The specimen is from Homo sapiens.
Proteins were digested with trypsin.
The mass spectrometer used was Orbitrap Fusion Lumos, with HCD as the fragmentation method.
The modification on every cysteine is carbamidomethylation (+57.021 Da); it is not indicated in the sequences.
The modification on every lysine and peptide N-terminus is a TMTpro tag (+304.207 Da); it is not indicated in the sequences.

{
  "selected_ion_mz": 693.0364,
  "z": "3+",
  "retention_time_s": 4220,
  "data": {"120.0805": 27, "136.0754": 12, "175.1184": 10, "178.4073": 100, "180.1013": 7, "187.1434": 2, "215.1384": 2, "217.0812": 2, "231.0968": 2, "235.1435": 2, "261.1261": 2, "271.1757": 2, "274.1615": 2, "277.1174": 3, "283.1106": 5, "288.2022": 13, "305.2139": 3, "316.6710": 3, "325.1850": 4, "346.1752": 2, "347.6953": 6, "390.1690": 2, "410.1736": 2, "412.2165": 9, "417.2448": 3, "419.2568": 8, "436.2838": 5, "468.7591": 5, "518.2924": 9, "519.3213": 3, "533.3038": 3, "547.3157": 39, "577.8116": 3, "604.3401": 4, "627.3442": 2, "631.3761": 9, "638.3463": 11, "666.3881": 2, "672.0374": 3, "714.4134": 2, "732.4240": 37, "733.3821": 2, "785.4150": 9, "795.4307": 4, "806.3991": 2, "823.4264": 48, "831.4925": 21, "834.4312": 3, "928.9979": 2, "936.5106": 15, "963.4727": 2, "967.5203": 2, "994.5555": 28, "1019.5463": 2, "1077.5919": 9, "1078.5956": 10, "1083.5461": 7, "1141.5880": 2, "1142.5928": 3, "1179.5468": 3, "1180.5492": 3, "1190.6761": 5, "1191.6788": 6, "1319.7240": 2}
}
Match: NQFELM(ox)YVTLTELR
How sure: 99%
Also possible: none in contention
PTMs: oxidation on M6 | Molecular formula: C87[13C]7H150N20[15N]2O28S | Theoretical neutral mass: 2076.0886 Da | Mass error: -0.6 ppm | Explained intensity: 63% | Cleavages seen: 12 of 13 | Protein's organism: Homo sapiens | Residues whose order the peaks leave open: F3-E4
What each peak is: 120.0805 -> immonium F | 136.0754 -> immonium Y | 175.1184 -> y1 | 187.1434 -> int(TL-CO) | 215.1384 -> int(TL) | 231.0968 -> int(TE) | 261.1261 -> int(LM(ox)) | 271.1757 -> y2-NH3 | 277.1174 -> int(FE) | 288.2022 -> y2 | 305.2139 -> whole tag | 390.1690 -> int(ELM(ox)) | 410.1736 -> int(M(ox)YV) | 417.2448 -> y3 | 419.2568 -> b1 | 518.2924 -> y4 | 519.3213 -> a2 | 547.3157 -> b2 | 631.3761 -> y5 | 666.3881 -> a3 | 714.4134 -> y6-H2O | 732.4240 -> y6 | 795.4307 -> a4 | 806.3991 -> b4-NH3 | 823.4264 -> b4 | 831.4925 -> y7 | 936.5106 -> b5 | 994.5555 -> y8 | 1019.5463 -> b6-CH4SO | 1077.5919 -> y9-CH4SO | 1078.5956 -> y9-CH4SO isotope | 1083.5461 -> b6 | 1141.5880 -> y9 | 1190.6761 -> y10-CH4SO | 1191.6788 -> y10-CH4SO isotope | 1319.7240 -> y11-CH4SO